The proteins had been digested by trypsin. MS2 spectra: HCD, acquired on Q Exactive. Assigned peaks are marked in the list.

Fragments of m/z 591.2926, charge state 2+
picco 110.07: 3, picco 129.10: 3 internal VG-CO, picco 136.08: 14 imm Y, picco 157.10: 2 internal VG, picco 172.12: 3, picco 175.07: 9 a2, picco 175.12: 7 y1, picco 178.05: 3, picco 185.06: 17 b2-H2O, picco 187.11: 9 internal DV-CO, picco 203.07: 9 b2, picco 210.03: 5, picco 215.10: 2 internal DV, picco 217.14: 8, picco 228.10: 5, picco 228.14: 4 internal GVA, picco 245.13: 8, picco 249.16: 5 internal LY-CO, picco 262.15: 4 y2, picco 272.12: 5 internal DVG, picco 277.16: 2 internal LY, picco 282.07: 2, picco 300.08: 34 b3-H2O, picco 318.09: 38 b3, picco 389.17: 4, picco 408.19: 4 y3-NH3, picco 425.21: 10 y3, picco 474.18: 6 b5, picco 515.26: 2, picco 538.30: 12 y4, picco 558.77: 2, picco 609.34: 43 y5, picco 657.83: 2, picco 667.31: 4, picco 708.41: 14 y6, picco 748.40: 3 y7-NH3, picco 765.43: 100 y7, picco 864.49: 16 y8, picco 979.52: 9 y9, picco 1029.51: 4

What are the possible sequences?
DSDVGVALYSR
Confidence in the match: 0.99

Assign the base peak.
m/z 765.43 is identified as y7, representing the last 7 residues (GVALYSR), charge 1+.